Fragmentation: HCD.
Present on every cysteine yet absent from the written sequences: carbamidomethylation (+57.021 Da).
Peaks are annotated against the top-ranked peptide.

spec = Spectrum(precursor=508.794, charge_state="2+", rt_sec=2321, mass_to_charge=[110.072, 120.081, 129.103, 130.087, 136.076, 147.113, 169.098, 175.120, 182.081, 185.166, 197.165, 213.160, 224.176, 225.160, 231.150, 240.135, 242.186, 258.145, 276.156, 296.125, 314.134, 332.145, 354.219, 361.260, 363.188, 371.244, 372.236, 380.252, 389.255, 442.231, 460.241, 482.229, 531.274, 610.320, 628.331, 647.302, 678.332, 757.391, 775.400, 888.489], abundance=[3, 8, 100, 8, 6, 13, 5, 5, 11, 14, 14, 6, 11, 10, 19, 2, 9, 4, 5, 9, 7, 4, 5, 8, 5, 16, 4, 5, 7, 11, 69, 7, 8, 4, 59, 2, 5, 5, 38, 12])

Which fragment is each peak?
- y1, 147.113
- y2, 276.156
- y3, 363.188
- y4, 460.241
- y5, 531.274
- y6, 628.331
- y7, 775.400
- y8, 888.489
- b2, 242.186
- b3, 389.255
- y1-H2O, 129.103
- y1-NH3, 130.087
- y2-H2O, 258.145
- y4-H2O, 442.231
- y6-H2O, 610.320
- y7-H2O, 757.391
- b2-H2O, 224.176
- b2-NH3, 225.160
- b3-H2O, 371.244
- a3, 361.260
- PA internal, 169.098
- PSE-H2O internal, 296.125
- PSE internal, 314.134
- PAPSE internal, 482.229
- F immonium, 120.081

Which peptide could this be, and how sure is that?
1. KLFPAPSEK (confidence 99%)

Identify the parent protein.
Secretogranin-3 (SCG3, Q8WXD2), residues 353 to 361.

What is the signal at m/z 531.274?
m/z 531.274: y5, the last 5 residues (APSEK), charge 1+.

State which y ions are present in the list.
y1, y2, y3, y4, y5, y6, y7 and y8.

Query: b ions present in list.
b2 and b3.